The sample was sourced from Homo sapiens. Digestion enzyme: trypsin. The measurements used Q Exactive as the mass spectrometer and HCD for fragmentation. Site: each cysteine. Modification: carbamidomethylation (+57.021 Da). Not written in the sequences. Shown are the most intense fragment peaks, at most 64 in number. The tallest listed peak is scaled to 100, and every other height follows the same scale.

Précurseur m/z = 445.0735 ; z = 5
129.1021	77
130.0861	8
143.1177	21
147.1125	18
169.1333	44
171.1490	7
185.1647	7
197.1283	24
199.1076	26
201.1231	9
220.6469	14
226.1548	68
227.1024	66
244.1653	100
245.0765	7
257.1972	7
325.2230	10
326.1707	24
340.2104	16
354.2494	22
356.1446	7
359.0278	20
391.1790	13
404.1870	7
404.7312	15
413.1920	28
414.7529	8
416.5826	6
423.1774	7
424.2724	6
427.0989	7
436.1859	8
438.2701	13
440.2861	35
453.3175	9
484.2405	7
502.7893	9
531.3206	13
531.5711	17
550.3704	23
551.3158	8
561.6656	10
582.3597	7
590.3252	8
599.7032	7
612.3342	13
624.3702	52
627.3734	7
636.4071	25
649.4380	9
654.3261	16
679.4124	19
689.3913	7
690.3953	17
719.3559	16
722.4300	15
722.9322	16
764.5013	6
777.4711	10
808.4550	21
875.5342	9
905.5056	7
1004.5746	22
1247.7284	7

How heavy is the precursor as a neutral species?
2220.331 Da. Working: subtract the proton mass 1.00728 from the m/z, then multiply by 5.

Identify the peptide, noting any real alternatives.
1. VPEVPKKPVPEEKKPVPVPK (near certain, 99%)

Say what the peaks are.
147.1125 y1 | 244.1653 y2 | 440.2861 y4 | 220.6469 y4++ | 636.4071 y6 | 764.5013 y7 | 1247.7284 y11 | 624.3702 y11++ | 416.5826 y11+++ | 722.4300 y13++ | 599.7032 y16+++ | 197.1283 b2 | 326.1707 b3 | 875.5342 b8 | 438.2701 b8++ | 561.6656 b15+++ | 129.1021 y1-H2O | 130.0861 y1-NH3 | 226.1548 y2-H2O | 325.2230 y3-H2O | 777.4711 y14-H2O++ | 169.1333 a2 | 354.2494 internal PKK | 356.1446 internal PEE | 453.3175 internal VPKK | 484.2405 internal PEEK | 550.3704 internal PKKPV | 551.3158 internal PEVPK | 612.3342 internal PEEKK | 679.4124 internal PEVPKK | 722.9322 y13++ isotope

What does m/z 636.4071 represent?
m/z 636.4071 represents y6, namely the last 6 residues (PVPVPK), charge 1+.